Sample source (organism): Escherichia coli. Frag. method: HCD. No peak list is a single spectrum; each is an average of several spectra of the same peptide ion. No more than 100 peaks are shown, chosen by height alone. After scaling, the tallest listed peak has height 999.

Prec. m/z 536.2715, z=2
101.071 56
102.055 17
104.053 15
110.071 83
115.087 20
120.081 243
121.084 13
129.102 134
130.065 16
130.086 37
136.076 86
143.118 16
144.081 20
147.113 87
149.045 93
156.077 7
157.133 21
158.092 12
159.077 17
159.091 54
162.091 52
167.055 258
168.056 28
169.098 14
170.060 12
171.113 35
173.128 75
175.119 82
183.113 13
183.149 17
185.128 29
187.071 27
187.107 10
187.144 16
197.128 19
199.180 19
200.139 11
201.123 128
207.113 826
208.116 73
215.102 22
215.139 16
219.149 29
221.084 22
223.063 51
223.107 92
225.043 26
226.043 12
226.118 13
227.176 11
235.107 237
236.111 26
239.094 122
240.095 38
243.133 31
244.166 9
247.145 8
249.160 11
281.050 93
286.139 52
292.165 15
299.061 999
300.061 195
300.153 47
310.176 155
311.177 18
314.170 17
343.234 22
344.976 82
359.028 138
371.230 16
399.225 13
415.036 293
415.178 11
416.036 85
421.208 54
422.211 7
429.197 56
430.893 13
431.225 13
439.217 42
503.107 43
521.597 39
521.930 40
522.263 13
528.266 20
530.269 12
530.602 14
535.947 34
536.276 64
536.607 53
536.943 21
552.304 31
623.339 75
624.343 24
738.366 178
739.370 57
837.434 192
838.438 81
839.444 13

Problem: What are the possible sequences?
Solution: SFVDALEYK (confidence 0.99)

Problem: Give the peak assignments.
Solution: 207.11 [a2], 120.08 [immonium F], 235.11 [b2], 837.43 [y7], 738.37 [y6], 310.18 [y2], 129.10 [y1-H2O], 147.11 [y1], 136.08 [immonium Y], 838.44 [y7 isotope], 623.34 [y5], 208.12 [a2 isotope], 536.28 [prec 2+], 739.37 [y6 isotope], 429.20 [internal DALE], 421.21 [y3-H2O], 286.14 [internal VDA], 300.15 [internal DAL], 439.22 [y3], 130.09 [y1-NH3], 552.30 [y4], 236.11 [b2 isotope], 624.34 [y5 isotope], 311.18 [y2 isotope], 314.17 [internal ALE], 102.06 [immonium E], 292.17 [y2-H2O], 121.08 [immonium F isotope], 839.44 [y7 2nd isotope], 399.23 [internal VDAL], 422.21 [y3-H2O isotope]

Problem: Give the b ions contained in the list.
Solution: b2.

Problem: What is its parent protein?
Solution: Probable cyclic di-GMP phosphodiesterase PdeB (pdeB, P77473), residues 447 to 455.

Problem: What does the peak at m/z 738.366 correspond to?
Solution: m/z 738.366 is assigned as y6, that is, the last 6 residues (DALEYK), charge 1+.

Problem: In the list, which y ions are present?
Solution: y1, y2, y3, y4, y5, y6 and y7.